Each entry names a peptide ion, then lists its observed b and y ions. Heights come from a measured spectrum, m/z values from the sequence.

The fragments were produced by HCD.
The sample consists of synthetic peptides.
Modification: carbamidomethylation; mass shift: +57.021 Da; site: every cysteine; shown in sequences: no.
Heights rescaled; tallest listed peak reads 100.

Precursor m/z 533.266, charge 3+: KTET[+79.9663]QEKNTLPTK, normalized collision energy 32
147.11 (42) y1+
230.15 (10) b2+
248.16 (19) y2+
345.21 (100) y3+
359.19 (7) b3+
401.25 (10) y7++
458.30 (12) y4+
529.80 (4) y9++
559.34 (19) y5+
570.75 (5) b9++
673.39 (51) y6+
675.82 (4) b11++
726.34 (9) b12++
735.35 (30) y12++
797.31 (6) b6+
801.48 (9) y7+
930.53 (7) y8+

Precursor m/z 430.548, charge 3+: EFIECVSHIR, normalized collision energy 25
175.12 (7) y1+
213.13 (3) y3++
256.65 (7) y4++
277.12 (5) b2+
288.20 (8) y2+
306.18 (10) y5++
386.20 (62) y6++
425.26 (11) y3+
450.72 (100) y7++
507.26 (70) y8++
512.29 (42) y4+
580.80 (4) y9++
611.36 (23) y5+
771.39 (19) y6+
900.44 (8) y7+

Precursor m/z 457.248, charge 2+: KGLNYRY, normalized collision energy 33
182.08 (3) y1+
186.12 (3) b2+
299.21 (2) b3+
338.18 (3) y2+
366.71 (2) b6++
501.25 (7) y3+
576.31 (1) b5+
615.29 (20) y4+
728.37 (18) y5+
785.39 (100) y6+

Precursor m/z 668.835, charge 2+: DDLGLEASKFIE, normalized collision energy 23
148.06 (76) y1+
231.06 (14) b2+
261.14 (46) y2+
344.15 (27) b3+
401.17 (57) b4+
408.21 (9) y3+
412.21 (4) y7++
465.23 (24) b9++
468.76 (3) y8++
497.27 (2) y9++
514.25 (50) b5+
536.31 (16) y4+
538.77 (27) b10++
553.81 (24) y10++
595.31 (23) b11++
623.34 (31) y5+
643.29 (26) b6+
694.38 (53) y6+
714.33 (14) b7+
801.36 (11) b8+
823.42 (85) y7+
929.46 (30) b9+
936.50 (19) y8+
993.53 (53) y9+
1076.53 (100) b10+
1106.61 (3) y10+
1189.61 (44) b11+

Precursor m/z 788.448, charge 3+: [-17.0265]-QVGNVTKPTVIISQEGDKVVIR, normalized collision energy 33
175.12 (25) y1+
211.11 (6) b2+
268.13 (4) b3+
288.20 (9) y2+
307.72 (5) y5++
382.17 (35) b4+
387.27 (18) y3+
393.75 (7) y7++
458.27 (9) y8++
481.24 (56) b5+
486.34 (19) y4+
504.28 (6) b10++
522.30 (6) y9++
565.81 (32) y10++
582.29 (31) b6+
614.43 (49) y5+
622.35 (14) y11++
678.90 (5) y12++
710.38 (3) b7+
728.43 (4) y13++
729.46 (10) y6+
786.48 (64) y7+
789.43 (21) b15++
807.44 (3) b8+
827.48 (40) y15++
891.53 (16) y16++
908.48 (10) b9+
915.53 (50) y8+
942.05 (10) y17++
1007.55 (34) b10+
1043.58 (30) y9+
1120.64 (22) b11+
1130.62 (100) y10+
1233.72 (5) b12+
1243.70 (39) y11+
1356.78 (13) y12+

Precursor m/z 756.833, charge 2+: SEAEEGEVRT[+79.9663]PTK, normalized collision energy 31
147.11 (42) y1+
217.08 (100) b2+
248.16 (12) y2+
288.12 (77) b3+
345.21 (77) y3+
417.16 (39) b4+
648.80 (51) y11++
682.33 (14) y5+
732.27 (17) b7+
781.40 (14) y6+
967.46 (41) y8+
987.44 (32) b9+
1096.50 (22) y9+
1168.45 (22) b10+

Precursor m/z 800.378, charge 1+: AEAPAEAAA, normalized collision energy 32
161.09 (4) y2+
201.09 (24) b2+
272.12 (31) b3+
361.17 (3) y4+
369.18 (100) b4+
440.21 (63) b5+
529.26 (46) y6+
569.26 (22) b6+
600.30 (10) y7+
640.29 (24) b7+
711.33 (5) b8+

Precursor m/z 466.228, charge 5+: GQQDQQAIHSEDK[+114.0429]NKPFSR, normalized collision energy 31
175.12 (6) y1+
186.09 (42) b2+
253.64 (15) y4++
262.15 (6) y2+
314.15 (10) b3+
317.69 (5) y5++
374.71 (7) y6++
409.22 (11) y3+
412.21 (2) y9+++
429.17 (17) b4+
486.91 (95) y11+++
495.78 (17) y7++
503.74 (3) b9++
506.27 (100) y4+
524.60 (29) y12+++
548.28 (66) y13+++
553.29 (13) y8++
557.23 (9) b5+
590.97 (11) y14+++
617.81 (9) y9++
634.37 (9) y5+
661.33 (80) y10++
672.00 (2) y16+++
729.86 (44) y11++
748.41 (6) y6+
786.40 (5) y12++
821.92 (3) y13++
990.55 (1) y7+
1006.47 (1) b9+

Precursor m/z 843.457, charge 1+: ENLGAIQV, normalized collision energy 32
244.09 (52) b2+
246.14 (44) y2+
357.18 (22) b3+
359.23 (20) y3+
414.20 (22) b4+
430.27 (1) y4+
485.24 (100) b5+
487.29 (2) y5+
598.32 (29) b6+
600.37 (5) y6+
726.38 (5) b7+

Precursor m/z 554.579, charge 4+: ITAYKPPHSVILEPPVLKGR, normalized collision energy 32
175.12 (6) y1+
215.14 (19) b2+
232.14 (2) y2+
286.18 (2) b3+
335.22 (13) y6++
360.24 (8) y3+
383.75 (100) y7++
473.32 (16) y4+
498.27 (6) b9++
546.99 (14) y15+++
547.80 (12) b10++
561.36 (4) y10++
572.39 (9) y5+
589.69 (5) y16+++
604.35 (12) b11++
610.89 (2) y11++
644.05 (3) y17+++
660.89 (4) b12++
667.73 (5) y18+++
669.44 (31) y6+
701.41 (6) y19+++
722.94 (3) y13++
725.41 (8) b13++
766.49 (67) y7+
771.46 (3) y14++
819.99 (36) y15++
884.04 (4) y16++
895.54 (12) y8+
965.57 (2) y17++
1008.62 (15) y9+
1121.70 (5) y10+
1307.80 (2) y12+

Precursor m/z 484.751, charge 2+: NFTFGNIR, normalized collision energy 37
175.12 (55) y1+
262.12 (16) b2+
288.20 (9) y2+
363.17 (5) b3+
402.25 (5) y3+
459.27 (55) y4+
606.34 (75) y5+
707.38 (100) y6+
854.45 (6) y7+

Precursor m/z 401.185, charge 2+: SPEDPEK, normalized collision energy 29
147.11 (29) y1+
185.09 (19) b2+
276.16 (6) y2+
314.13 (7) b3+
357.67 (100) y6++
373.21 (95) y3+
429.16 (16) b4+
488.24 (19) y4+
617.28 (40) y5+
655.26 (2) b6+
714.33 (20) y6+

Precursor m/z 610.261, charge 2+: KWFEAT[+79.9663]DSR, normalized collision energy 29
175.12 (9) y1+
262.15 (100) y2+
315.18 (23) b2+
377.18 (17) y3+
462.25 (10) b3+
629.23 (8) y5+
662.33 (6) b5+
758.27 (8) y6+
905.34 (46) y7+
958.37 (9) b7+
1091.42 (27) y8+